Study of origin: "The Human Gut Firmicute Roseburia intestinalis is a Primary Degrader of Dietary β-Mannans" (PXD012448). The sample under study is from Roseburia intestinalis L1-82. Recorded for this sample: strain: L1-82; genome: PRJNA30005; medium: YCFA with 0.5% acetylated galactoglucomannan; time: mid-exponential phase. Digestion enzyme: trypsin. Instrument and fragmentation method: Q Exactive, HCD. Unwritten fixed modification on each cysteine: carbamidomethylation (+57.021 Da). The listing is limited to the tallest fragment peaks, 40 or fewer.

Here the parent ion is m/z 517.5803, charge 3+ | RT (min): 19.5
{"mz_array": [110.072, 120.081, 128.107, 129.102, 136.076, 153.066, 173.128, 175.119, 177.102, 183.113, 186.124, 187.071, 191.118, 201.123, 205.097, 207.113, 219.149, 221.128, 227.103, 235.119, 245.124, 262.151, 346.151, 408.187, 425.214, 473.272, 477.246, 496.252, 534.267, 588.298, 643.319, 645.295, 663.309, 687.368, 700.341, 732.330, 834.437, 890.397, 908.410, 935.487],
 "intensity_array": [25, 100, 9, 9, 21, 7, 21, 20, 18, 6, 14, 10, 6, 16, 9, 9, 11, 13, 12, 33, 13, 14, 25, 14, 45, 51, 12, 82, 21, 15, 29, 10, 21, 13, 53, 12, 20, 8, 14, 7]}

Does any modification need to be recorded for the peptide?
No, none to report.

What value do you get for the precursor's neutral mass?
With 1.00728 as the proton mass, (m/z − 1.00728) × 3 = 1549.719 Da.

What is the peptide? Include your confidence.
1. HPELGESTGFAYSR [confident]

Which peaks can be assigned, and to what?
120.08 is immonium F | 496.25 is y4 | 700.34 is y6 | 425.21 is y3 | 235.12 is b2 | 643.32 is y5 | 346.15 is b3-H2O | 110.07 is immonium H | 136.08 is immonium Y | 663.31 is b6 | 534.27 is b5 | 175.12 is y1 | 177.10 is GF-CO internal | 908.41 is b9 | 262.15 is y2 | 408.19 is y3-NH3 | 245.12 is y2-NH3 | 732.33 is b7-H2O | 477.25 is b4 | 227.10 is PE internal | 187.07 is GE internal | 645.30 is b12++ | 205.10 is GF internal | 890.40 is b9-H2O

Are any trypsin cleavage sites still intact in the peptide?
Missed cleavages: none.